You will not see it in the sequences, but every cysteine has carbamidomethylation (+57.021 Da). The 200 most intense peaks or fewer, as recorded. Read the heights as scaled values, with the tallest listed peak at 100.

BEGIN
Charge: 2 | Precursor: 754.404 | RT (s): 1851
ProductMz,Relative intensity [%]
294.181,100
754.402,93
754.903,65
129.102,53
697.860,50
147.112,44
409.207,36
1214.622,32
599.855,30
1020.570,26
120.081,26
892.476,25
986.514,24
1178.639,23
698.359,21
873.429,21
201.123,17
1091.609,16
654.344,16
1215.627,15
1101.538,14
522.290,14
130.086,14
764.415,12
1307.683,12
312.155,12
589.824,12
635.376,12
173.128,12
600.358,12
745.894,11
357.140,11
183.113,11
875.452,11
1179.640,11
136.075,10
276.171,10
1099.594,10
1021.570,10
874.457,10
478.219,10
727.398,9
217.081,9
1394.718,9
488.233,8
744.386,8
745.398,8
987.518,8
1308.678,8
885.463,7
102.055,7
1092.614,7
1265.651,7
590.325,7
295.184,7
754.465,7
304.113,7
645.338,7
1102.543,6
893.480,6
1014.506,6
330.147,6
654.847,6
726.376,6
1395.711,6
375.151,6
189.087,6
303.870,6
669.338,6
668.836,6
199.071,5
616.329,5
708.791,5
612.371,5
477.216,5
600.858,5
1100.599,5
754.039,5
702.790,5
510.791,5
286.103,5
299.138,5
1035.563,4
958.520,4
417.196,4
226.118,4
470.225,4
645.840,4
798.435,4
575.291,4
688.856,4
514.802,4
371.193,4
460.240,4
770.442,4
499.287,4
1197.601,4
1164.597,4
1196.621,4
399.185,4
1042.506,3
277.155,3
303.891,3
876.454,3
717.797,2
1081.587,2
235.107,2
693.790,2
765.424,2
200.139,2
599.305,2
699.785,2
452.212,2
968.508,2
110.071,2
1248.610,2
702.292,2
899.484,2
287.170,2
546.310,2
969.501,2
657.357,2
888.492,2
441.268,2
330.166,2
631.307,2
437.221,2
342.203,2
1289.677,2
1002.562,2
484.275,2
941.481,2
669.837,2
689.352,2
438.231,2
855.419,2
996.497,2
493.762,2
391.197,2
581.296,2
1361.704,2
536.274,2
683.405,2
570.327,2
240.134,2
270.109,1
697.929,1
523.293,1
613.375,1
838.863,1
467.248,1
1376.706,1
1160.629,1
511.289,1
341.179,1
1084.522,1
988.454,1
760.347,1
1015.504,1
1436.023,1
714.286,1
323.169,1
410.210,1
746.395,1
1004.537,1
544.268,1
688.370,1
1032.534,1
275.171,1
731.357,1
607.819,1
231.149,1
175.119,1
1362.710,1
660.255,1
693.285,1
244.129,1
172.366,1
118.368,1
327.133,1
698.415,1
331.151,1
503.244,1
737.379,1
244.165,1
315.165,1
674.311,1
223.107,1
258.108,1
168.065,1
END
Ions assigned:
147.11 y1+
294.18 y2+
409.21 y3+
522.29 y4+
635.38 y5+
764.42 y6+
892.48 y7+
1020.57 y8+
510.79 y8++
1091.61 y9+
546.31 y9++
1178.64 y10+
589.82 y10++
1307.68 y11+
654.34 y11++
1394.72 y12+
697.86 y12++
201.12 b2+
330.17 b3+
417.20 b4+
488.23 b5+
616.33 b6+
744.39 b7+
873.43 b8+
437.22 b8++
986.51 b9+
493.76 b9++
1099.59 b10+
1214.62 b11+
607.82 b11++
129.10 y1-H2O+
130.09 y1-NH3+
276.17 y2-H2O+
277.16 y2-NH3+
391.20 y3-H2O+
874.46 y7-H2O+
875.45 y7-NH3+
438.23 y7-NH3++
1002.56 y8-H2O+
1160.63 y10-H2O+
1289.68 y11-H2O+
645.34 y11-H2O++
1376.71 y12-H2O+
688.86 y12-H2O++
183.11 b2-H2O+
312.16 b3-H2O+
399.19 b4-H2O+
470.23 b5-H2O+
599.31 b6-NH3+
726.38 b7-H2O+
855.42 b8-H2O+
968.51 b9-H2O+
1081.59 b10-H2O+
1196.62 b11-H2O+
1197.60 b11-NH3+
173.13 a2+
460.24 a5+
958.52 a9+
745.89 prec-NH3++
754.40 prec++
189.09 int SE-CO
199.07 int SE-H2O
200.14 int AK
217.08 int SE
258.11 int QE
286.10 int SES-H2O
287.17 int SAK
304.11 int SES
342.20 int LID
371.19 int QEL
375.15 int SESA
484.28 int QELI
499.29 int KQEL
102.06 immonium E
120.08 immonium F
295.18 y2+ isotope
410.21 y3+ isotope
511.29 y8++ isotope
523.29 y4+ isotope
590.33 y10++ isotope
645.84 y11-H2O++ isotope
654.85 y11++ isotope
689.35 y12-H2O++ isotope
698.36 y12++ isotope
746.40 prec-NH3++ isotope
754.90 prec++ isotope
765.42 y6+ isotope
876.45 y7-NH3+ isotope
893.48 y7+ isotope
987.52 b9+ isotope
1021.57 y8+ isotope
1092.61 y9+ isotope
1100.60 b10+ isotope
1179.64 y10+ isotope
1215.63 b11+ isotope
1308.68 y11+ isotope
1395.71 y12+ isotope
First choice: ISESAKQELIDFK (99%)
Elemental formula: C67H110N16O23
Monoisotopic mass: 1506.7930 Da
Intensity explained: 78%
Bonds covered: 12 of 12
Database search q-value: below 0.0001
Protein's organism: Homo sapiens
Stretches of unproven order: none
Further peaks fit a co-eluting peptide: DKTEFSIIHYAGK (2+), giving b2+ 244.13, y3+ 275.17, y5+ 575.29, y8+ 888.49, y9+ 1035.56, y10+ 1164.60, y11+ 1265.65

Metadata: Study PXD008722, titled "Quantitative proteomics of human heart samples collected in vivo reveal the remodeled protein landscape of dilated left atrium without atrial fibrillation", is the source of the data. Species: Homo sapiens. Sample details: material: right atrium biopsy; clinical group: mitral valve regurgitation; fraction: 6. Protein digestion was performed with trypsin. Mass spectrometer: Q Exactive. Fragmentation method: HCD.